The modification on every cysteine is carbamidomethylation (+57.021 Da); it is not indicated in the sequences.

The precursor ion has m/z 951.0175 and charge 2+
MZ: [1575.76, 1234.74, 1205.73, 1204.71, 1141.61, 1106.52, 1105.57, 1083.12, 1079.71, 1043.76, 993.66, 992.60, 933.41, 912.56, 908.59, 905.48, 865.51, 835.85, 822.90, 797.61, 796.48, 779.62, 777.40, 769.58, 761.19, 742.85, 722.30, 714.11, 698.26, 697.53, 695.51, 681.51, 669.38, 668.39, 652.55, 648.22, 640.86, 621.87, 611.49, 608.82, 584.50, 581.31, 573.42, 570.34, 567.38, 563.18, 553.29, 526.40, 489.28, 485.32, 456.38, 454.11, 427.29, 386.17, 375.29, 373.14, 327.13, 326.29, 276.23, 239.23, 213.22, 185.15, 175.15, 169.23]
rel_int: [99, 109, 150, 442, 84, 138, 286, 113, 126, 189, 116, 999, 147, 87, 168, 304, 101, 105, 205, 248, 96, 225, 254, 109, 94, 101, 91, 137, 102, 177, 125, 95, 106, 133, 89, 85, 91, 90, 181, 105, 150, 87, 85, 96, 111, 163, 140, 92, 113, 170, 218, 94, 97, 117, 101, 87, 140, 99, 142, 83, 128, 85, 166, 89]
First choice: IVLTGNVVLSQCQNVTR
Confidence: secure, 99%
Modifications: only the fixed ones | Matched intensity: 48% | Order not fixed by the main ion series: I1-V2, G5-N6, C12-Q13
Assigned peaks: y1 at 175.15, a2 at 185.15, b2 at 213.22, y2 at 276.23, b3 at 326.29, y3 at 375.29, b4 at 427.29, a5 at 456.38, y4 at 489.28, y9++ at 553.29, a6 at 570.34, b6-NH3 at 581.31, y11++ at 652.55, b7 at 697.53, y6 at 777.40, b8 at 796.48, y7 at 905.48, y8 at 992.60, y8 M+1 at 993.66, y9 at 1105.57, y9 M+1 at 1106.52, y10 at 1204.71, y10 M+1 at 1205.73, y14 at 1575.76

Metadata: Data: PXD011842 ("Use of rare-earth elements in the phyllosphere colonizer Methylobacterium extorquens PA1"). The sample comes from Methylorubrum extorquens PA1. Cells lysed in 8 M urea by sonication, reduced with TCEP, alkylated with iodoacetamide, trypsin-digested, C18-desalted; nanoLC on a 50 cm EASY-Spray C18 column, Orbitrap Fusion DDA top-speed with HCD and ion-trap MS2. Conditions of this sample: strain: PA1; material: bacterial cells. Proteins were digested with trypsin. Fragmentation was carried out by HCD, with Orbitrap Fusion as the instrument. The fragment scans are low resolution (about ±0.5 m/z).